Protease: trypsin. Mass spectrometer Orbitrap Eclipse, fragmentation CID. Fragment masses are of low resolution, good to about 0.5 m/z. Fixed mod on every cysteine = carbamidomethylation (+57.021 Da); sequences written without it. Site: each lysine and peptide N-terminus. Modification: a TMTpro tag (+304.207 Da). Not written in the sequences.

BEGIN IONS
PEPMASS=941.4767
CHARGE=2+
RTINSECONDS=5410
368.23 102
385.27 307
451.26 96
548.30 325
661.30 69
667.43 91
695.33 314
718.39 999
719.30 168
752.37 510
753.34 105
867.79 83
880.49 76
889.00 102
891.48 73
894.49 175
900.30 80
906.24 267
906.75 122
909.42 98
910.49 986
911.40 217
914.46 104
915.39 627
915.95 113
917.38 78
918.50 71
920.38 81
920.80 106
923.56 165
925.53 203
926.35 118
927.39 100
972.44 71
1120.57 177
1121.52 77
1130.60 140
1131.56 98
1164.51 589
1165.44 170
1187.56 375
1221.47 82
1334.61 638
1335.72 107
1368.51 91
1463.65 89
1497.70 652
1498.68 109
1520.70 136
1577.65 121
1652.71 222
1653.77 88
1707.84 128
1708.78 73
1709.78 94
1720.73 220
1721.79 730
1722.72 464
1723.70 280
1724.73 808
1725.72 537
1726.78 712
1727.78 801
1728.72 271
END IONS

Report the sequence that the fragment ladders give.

Precursor m/z 941.4767, charge 2+, neutral mass 1880.939 Da.

y series (read from the C-terminus; start 19.018, water plus a proton):
y 385.27: +366.25 = a stretch that the mass alone does not identify
y 661.30: +276.03 = a mass that would fit E + F, or E + M(+15.99), or L/I + Y
y 718.39: +57.09 = G
y 1130.60: +412.21 = a stretch that the mass alone does not identify
y 1187.56: +56.96 = G
y 1334.61: +147.05 = F
y 1463.65: +129.04 = E
y 1520.70: +57.05 = G
Gap from the last y ion to MH+: 361.25 = G with the terminal +304.21

b ions in order from the N-terminus, measured from a proton (1.007):
b 548.30: +547.29 = a mass that would fit D + Q, or E + N, or G + W, or R + S, after taking off the terminal +304.21
b 695.33: +147.03 = F
b 752.37: +57.04 = G
b 1164.51: +412.14 = a stretch that the mass alone does not identify
b 1221.47: +56.96 = G
b 1368.51: +147.04 = F
b 1497.70: +129.19 = E
b 1707.84: +210.14 = a mass that would fit L/I + P
What remains between the final b ion and the whole peptide (MH+, less water)? 156.10 = R

Together the steps give GGEFG<gap 412.14>GFE<gap 210.14>R, with each open stretch written as its mass.

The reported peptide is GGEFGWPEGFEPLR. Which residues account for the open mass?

WPE weighs 412.175, for the gap of 412.14.
PL weighs 210.137, for the gap of 210.14.
Calculated mass 1880.938 Da; observed 1880.939 Da.

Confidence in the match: almost certain, 99%
Annotated peaks: 385.27 (y3) | 661.30 (y5) | 718.39 (y6) | 1130.60 (y9) | 1187.56 (y10) | 1334.61 (y11) | 1463.65 (y12) | 1520.70 (y13) | 548.30 (b3) | 695.33 (b4) | 752.37 (b5) | 1164.51 (b8) | 1221.47 (b9) | 1368.51 (b10) | 1497.70 (b11) | 1707.84 (b13) | 368.23 (y3-NH3) | 920.38 (b6-H2O) | 667.43 (a4) | 910.49 (a6) | 719.30 (y6 M+1) | 753.34 (b5 M+1) | 1131.56 (y9 M+1) | 1165.44 (b8 M+1) | 1335.72 (y11 M+1) | 1498.68 (b11 M+1) | 1708.78 (b13 M+1)